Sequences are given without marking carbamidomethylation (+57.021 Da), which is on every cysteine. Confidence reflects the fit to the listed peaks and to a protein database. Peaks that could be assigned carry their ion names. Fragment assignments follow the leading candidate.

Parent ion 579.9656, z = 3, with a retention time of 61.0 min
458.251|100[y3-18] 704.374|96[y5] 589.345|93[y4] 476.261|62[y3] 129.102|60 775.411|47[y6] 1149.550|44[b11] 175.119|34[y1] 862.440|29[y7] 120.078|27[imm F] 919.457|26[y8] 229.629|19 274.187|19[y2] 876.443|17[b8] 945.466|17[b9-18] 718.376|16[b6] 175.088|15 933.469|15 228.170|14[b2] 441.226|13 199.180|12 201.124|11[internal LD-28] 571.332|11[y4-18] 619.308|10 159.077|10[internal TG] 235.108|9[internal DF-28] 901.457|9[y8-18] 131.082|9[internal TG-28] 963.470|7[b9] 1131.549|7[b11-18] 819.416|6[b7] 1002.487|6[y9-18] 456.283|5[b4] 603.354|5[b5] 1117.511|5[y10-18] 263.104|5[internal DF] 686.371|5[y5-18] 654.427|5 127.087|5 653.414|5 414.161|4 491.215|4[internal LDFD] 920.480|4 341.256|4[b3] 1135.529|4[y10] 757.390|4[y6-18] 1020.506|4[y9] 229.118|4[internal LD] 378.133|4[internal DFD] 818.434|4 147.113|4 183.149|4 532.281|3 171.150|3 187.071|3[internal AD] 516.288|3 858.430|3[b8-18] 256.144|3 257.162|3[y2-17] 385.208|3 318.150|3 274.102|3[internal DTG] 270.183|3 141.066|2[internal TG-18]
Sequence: VKLDFDTGSADLW(+15.99)VR
Certainty: 0.90
Runners-up: none
Modifications: oxidation on W13
Chemical formula: C78H120N20O25
Theoretical neutral mass: 1736.8733 Da
Explained intensity: 80%
Source protein: Peptidase A1 domain-containing protein (SMACR_07843, A0A8S8ZLD4)
Location: 130-144
Organism: Sordaria macrospora
Observed mass: 1736.875 Da

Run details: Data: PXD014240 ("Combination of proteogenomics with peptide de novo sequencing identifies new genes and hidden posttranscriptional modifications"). Organism(s): Sordaria macrospora. Sample conditions: strain: R19027 (wild type); genotype: wild type; genome: PRJNA391581; material: mycelium; time: 7 days; medium: BMM liquid medium; method: trypsin digestion, pH 8. Digestion was done with trypsin.